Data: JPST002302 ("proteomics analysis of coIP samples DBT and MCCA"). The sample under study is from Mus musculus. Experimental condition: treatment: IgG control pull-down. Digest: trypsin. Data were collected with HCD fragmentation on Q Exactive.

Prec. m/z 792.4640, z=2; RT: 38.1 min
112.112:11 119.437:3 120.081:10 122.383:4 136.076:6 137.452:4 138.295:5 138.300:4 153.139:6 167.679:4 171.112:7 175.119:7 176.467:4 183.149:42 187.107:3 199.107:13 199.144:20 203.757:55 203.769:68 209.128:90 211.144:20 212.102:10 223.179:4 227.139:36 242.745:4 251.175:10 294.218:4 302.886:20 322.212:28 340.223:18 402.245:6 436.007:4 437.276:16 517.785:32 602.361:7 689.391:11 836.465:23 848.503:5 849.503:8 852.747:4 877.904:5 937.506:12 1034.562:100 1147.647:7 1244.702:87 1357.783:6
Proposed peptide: [Delta:H(2)C(2)]-ISLPLPTFSSLNLR, 85%
Modified residues: an acetaldehyde adduct on the N-terminus
Error: +3.3 ppm
Intensity explained: 71%
Bonds covered: 10 of 13
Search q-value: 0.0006
Taxon: Mus musculus
Marked peaks: a(1) = 112.112; F immonium = 120.081; PT-28 internal = 171.112; y(1) = 175.119; LP-28 internal = 183.149; PT internal = 199.107; a(2) = 199.144; b(2)-18 = 209.128; LP internal = 211.144; b(2) = 227.139; b(3)-18 = 322.212; b(3) = 340.223; y(3) = 402.245; b(4) = 437.276; y(9)^2 = 517.785; y(5) = 602.361; y(6) = 689.391; y(7) = 836.465; y(8) = 937.506; y(9) = 1034.562; y(10) = 1147.647; y(11) = 1244.702; y(12) = 1357.783